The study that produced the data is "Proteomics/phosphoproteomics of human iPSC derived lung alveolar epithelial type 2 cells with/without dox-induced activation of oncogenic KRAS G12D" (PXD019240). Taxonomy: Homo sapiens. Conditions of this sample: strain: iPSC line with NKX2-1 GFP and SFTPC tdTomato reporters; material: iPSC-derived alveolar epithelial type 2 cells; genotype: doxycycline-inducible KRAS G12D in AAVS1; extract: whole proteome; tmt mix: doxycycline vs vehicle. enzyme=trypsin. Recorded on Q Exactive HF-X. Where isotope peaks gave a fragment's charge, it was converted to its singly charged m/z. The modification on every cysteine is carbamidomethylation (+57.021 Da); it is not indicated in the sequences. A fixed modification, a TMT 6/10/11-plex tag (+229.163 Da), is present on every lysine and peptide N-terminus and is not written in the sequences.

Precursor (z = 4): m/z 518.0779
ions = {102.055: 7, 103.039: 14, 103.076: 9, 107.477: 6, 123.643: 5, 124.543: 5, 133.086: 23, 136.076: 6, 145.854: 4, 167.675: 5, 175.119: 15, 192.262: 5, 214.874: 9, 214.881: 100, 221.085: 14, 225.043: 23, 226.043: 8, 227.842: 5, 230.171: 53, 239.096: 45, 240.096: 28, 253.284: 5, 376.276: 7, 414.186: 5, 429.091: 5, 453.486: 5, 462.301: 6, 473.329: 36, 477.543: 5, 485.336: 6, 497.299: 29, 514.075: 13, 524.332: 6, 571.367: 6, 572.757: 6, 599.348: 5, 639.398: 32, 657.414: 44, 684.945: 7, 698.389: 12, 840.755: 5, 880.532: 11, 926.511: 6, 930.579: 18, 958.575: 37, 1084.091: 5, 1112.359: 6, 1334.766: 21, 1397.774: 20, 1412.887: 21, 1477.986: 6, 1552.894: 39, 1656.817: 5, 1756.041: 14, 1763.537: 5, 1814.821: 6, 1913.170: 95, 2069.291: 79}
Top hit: EKNQPKPSPK (90%)
Molecular formula: C82[13C]16H165N19[15N]4O24
Calculated monoisotopic mass: 2068.2816 Da
Explained intensity: 32%
From protein: Alpha-2-macroglobulin receptor-associated protein (LRPAP1, P30533)
Residues: 38-47
Ions assigned:
- 102.06: Imm-E
- 230.17: intact tag
- 376.28: y1
- 473.33: y2
- 639.40: y4-H2O
- 657.41: y4
- 930.58: a4
- 958.58: b4
- 1412.89: b6
- 2069.29: parent